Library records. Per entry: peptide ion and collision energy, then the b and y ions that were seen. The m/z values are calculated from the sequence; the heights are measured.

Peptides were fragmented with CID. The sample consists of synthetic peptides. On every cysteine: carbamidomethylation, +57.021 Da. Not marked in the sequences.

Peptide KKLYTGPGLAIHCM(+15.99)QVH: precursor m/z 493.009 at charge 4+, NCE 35
156.077 3 y1
317.700 1 b5^2
337.821 4 y8^3
346.211 3 b6^2
394.737 2 b7^2
414.168 4 y6^2
426.874 100 y11^3
445.881 18 y12^3
470.710 6 y7^2
479.790 4 b9^2
480.599 2 b13^3
506.229 6 y8^2
515.308 1 b10^2
530.239 2 y4
533.345 1 b4
533.918 2 y14^3
562.771 6 y9^2
572.297 4 b15^3
591.281 32 y10^2
605.320 2 b16^3
614.311 7 y16^3
634.392 3 b5
640.380 43 b12^2
668.318 15 y12^2
690.270 2 y5
691.414 9 b6
718.842 3 y13^2
827.329 1 y6
857.942 2 b15^2

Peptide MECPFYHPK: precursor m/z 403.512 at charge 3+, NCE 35
147.113 2 y1
244.166 16 y2
261.090 15 b2
272.648 3 y4^2
346.182 2 y5^2
381.224 8 y3
394.708 27 y6^2
421.121 5 b3
474.723 100 y7^2
483.186 6 b7^2
518.174 7 b4
531.712 11 b8^2
539.245 25 y8^2
544.288 23 y4
665.242 3 b5
691.356 3 y5
788.409 14 y6

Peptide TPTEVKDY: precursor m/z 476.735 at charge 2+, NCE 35
182.081 7 y1
199.108 27 b2
262.639 2 y4^2
297.108 14 y2
300.155 2 b3
377.685 36 y6^2
386.198 14 b7^2
425.203 16 y3
426.211 100 y7^2
429.198 16 b4
524.271 34 y4
528.266 11 b5
653.314 18 y5
656.361 11 b6
754.362 50 y6
771.388 9 b7
851.415 5 y7